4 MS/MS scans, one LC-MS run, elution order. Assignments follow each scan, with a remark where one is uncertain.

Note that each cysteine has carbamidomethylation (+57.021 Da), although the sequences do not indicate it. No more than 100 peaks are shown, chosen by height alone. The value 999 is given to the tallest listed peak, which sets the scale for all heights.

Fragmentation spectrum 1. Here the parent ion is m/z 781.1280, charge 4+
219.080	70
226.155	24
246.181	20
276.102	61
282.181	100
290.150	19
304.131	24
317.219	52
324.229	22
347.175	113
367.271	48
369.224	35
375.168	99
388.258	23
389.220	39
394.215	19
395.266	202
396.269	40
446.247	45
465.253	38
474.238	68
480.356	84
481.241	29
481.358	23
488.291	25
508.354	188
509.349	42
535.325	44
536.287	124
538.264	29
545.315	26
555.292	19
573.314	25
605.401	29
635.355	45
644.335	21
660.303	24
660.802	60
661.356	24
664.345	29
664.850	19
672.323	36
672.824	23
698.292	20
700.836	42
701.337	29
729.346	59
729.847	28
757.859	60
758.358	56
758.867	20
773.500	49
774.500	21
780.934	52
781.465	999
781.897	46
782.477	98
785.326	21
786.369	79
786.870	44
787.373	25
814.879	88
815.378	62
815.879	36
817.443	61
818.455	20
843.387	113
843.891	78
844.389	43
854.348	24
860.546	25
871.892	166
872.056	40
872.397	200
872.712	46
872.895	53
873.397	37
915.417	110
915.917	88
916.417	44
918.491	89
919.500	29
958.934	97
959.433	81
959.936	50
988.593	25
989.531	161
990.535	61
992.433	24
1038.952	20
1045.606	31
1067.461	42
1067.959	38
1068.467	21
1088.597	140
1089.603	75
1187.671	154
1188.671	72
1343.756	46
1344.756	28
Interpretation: LPLALPPASQGCSSGGGGGGGGGSSAGGSGNSRPPR
Confidence: 0.99
Fragment ions:
- PLA internal, 282.18
- b3, 324.23
- a4, 367.27
- y3, 369.22
- b4, 395.27
- b4 13C, 396.27
- a5, 480.36
- PPASQ internal, 481.24
- a5 13C, 481.36
- b5, 508.35
- PPASQG internal, 538.26
- b6, 605.40
- y15^2, 672.32
- y15^2 13C, 672.82
- y16^2, 700.84
- y16^2 13C, 701.34
- y17^2, 729.35
- y17^2 13C, 729.85
- y18^2, 757.86
- y18^2 13C, 758.36
- b8, 773.50
- b8 13C, 774.50
- y19^2, 786.37
- y19^2 13C, 786.87
- y19^2 13C2, 787.37
- y20^2, 814.88
- y20^2 13C, 815.38
- y20^2 13C2, 815.88
- y21^2, 843.39
- y21^2 13C, 843.89
- y21^2 13C2, 844.39
- y22^2, 871.89
- y31^3, 872.06
- y22^2 13C, 872.40
- y22^2 13C2, 872.90
- y22^2 13C3, 873.40
- y23^2, 915.42
- y23^2 13C, 915.92
- y23^2 13C2, 916.42
- y24^2, 958.93
- y24^2 13C, 959.43
- y24^2 13C2, 959.94
- b10, 988.59
- y25^2, 1038.95
- b11, 1045.61
- y26^2, 1067.46
- y26^2 13C, 1067.96
- y26^2 13C2, 1068.47

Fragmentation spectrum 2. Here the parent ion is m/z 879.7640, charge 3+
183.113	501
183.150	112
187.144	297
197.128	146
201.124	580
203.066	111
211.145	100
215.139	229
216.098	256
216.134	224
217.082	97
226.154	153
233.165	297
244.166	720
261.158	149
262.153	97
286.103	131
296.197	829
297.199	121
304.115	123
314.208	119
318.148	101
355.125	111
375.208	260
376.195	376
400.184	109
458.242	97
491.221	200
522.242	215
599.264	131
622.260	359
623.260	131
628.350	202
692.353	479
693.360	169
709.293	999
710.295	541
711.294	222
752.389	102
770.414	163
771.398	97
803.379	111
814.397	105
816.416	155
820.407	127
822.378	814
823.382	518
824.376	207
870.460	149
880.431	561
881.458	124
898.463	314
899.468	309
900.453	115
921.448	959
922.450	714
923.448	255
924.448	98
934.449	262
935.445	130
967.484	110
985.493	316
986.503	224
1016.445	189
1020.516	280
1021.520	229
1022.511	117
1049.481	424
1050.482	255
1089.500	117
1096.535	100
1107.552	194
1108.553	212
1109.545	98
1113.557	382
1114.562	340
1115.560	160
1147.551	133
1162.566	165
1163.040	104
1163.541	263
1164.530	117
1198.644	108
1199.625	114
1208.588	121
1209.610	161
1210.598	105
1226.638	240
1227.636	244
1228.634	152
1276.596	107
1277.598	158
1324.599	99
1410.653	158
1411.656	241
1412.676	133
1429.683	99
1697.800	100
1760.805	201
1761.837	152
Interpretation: EEIRELQSQ(+0.98)ISDTSVVLSMDNSR
Confidence: 0.80
Could also be: EEIRELQSQISDTSVVLSMDNSR at M+1 (0.15)
The 1 Da shift has two readings: isotope or deamidation.
Fragment ions under the best match:
- y2, 262.15
- SDT-H2O internal, 286.10
- SDT internal, 304.12
- y3, 376.20
- y4, 491.22
- y5, 622.26
- y5 13C, 623.26
- y6, 709.29
- y6 13C, 710.30
- y6 13C2, 711.29
- b6-H2O, 752.39
- b6, 770.41
- y7, 822.38
- y7 13C, 823.38
- b7, 898.46
- b7 13C, 899.47
- y8, 921.45
- y8 13C, 922.45
- y8 13C2, 923.45
- y8 13C3, 924.45
- y17^2, 934.45
- b8-H2O, 967.48
- b8, 985.49
- b8 13C, 986.50
- y9, 1020.52
- y9 13C, 1021.52
- b9-H2O, 1096.54
- y10, 1107.55
- y10 13C, 1108.55
- a10, 1199.63
- y11, 1208.59
- b10-H2O, 1209.61
- b10-NH3, 1210.60
- b10, 1227.64
- b10 13C, 1228.63
- y13, 1410.65
- b12-H2O, 1411.66
- b12, 1429.68

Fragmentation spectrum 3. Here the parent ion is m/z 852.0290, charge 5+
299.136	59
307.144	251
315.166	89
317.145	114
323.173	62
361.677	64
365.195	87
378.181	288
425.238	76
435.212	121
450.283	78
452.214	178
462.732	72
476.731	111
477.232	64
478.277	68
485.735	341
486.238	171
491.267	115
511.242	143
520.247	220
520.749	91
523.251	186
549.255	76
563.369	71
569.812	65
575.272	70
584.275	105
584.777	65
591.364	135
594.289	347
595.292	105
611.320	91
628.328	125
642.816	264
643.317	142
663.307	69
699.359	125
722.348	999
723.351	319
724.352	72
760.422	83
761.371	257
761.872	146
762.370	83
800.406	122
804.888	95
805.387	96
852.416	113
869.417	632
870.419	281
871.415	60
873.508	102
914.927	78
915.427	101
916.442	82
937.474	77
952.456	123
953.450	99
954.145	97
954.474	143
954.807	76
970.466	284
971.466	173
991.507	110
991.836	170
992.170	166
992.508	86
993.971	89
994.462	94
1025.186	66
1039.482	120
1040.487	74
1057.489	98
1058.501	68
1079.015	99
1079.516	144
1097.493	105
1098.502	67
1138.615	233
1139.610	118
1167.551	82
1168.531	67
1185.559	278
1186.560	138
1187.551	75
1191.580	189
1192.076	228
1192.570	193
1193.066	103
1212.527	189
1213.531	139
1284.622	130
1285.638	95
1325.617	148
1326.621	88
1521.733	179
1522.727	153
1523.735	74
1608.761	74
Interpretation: PPQEAAQFTSQVIILNHPGQISAGYSPVIDCHTAHIACK
Confidence: 0.99
Fragment ions:
- TSQ-H2O internal, 299.14
- y2, 307.14
- SQV internal, 315.17
- TSQ internal, 317.15
- b3, 323.17
- LNH internal, 365.20
- y3, 378.18
- PVID internal, 425.24
- b4, 452.21
- ILNH internal, 478.28
- y4, 491.27
- b5, 523.25
- y9^2, 549.26
- b6, 594.29
- b6 13C, 595.29
- y5, 628.33
- y11^2, 663.31
- y6, 699.36
- b7, 722.35
- b7 13C, 723.35
- b7 13C2, 724.35
- y13^2, 761.37
- y13^2 13C, 761.87
- y13^2 13C2, 762.37
- y7, 800.41
- y14^2, 804.89
- y14^2 13C, 805.39
- b8, 869.42
- b8 13C, 870.42
- b8 13C2, 871.42
- y16^2, 914.93
- y16^2 13C, 915.43
- y8, 937.47
- b9-H2O, 952.46
- b9, 970.47
- b9 13C, 971.47
- y27^3, 991.51
- y27^3 13C, 991.84
- y27^3 13C2, 992.17
- y27^3 13C3, 992.51
- y18^2, 993.97
- b10-H2O, 1039.48
- b10-H2O 13C, 1040.49
- b10, 1057.49
- b10 13C, 1058.50
- y9, 1097.49
- y9 13C, 1098.50
- b11-H2O, 1167.55
- b11-NH3, 1168.53
- b11, 1185.56
- b11 13C, 1186.56
- y22^2, 1191.58
- y22^2 13C, 1192.08
- y22^2 13C2, 1192.57
- y22^2 13C3, 1193.07
- y10, 1212.53
- y10 13C, 1213.53
- b12, 1284.62
- y11, 1325.62
- y11 13C, 1326.62
- y13, 1521.73
- y13 13C, 1522.73
- y13 13C2, 1523.74
- y14, 1608.76

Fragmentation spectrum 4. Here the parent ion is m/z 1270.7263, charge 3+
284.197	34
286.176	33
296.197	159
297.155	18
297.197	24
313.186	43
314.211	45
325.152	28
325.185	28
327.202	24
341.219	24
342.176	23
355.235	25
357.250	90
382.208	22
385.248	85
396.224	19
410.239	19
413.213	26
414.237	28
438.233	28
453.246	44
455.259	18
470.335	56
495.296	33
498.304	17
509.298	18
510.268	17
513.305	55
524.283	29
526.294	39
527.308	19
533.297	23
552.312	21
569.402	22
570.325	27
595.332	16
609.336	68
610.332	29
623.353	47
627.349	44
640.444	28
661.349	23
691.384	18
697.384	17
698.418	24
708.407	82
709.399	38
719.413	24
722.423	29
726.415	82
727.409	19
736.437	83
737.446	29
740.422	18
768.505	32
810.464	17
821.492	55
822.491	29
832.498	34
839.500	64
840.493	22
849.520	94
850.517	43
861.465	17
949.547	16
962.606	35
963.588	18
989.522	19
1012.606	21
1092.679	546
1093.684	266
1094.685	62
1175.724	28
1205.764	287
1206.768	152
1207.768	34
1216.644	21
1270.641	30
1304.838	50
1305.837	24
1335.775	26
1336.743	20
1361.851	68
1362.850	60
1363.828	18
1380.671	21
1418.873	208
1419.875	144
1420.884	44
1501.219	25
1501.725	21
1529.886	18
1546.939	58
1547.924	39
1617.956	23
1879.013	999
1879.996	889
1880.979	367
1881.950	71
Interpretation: (+43.01)-QLAIRNDEELNKLLGKVTIAQGGVLPNIQAVLLPK at M+1
Confidence: 0.30
Could also be: (+43.01)-QLAIRNDEELN(+0.98)KLLGKVTIAQGGVLPNIQAVLLPK (0.25); (+43.01)-QLAIRN(+0.98)DEELNKLLGKVTIAQGGVLPNIQAVLLPK (0.20); (+43.01)-QLAIRNDEELNKLLGKVTIAQ(+0.98)GGVLPNIQAVLLPK (0.05)
Fragment ions under the best match:
- LLG internal, 284.20
- TIA internal, 286.18
- VTI-H2O internal, 296.20
- IAQ internal, 313.19
- VTI internal, 314.21
- LPN internal, 325.19
- GGVL internal, 327.20
- QGGV internal, 342.18
- y3, 357.25
- VTIA internal, 385.25
- TIAQ internal, 414.24
- PNIQ internal, 453.25
- y4, 470.34
- PNIQA internal, 524.28
- y5, 569.40
- PNIQAV internal, 623.35
- y6, 640.44
- y7, 768.51
- y10, 1092.68
- y10 13C, 1093.68
- y10 13C2, 1094.69
- y11, 1205.76
- y11 13C, 1206.77
- y11 13C2, 1207.77
- y12, 1304.84
- y12 13C, 1305.84
- y13, 1361.85
- y13 13C, 1362.85
- y14, 1418.87
- y14 13C, 1419.88
- y14 13C2, 1420.88
- y15-NH3, 1529.89
- y15, 1546.94
- y16, 1617.96
- b16, 1879.01

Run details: Species: Homo sapiens. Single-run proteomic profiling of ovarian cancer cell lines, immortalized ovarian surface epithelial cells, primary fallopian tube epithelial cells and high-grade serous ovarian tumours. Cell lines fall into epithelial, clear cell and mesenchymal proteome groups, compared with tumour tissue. The sample: material: cell line; strain: OVCAR5. Spectra were acquired by HCD fragmentation.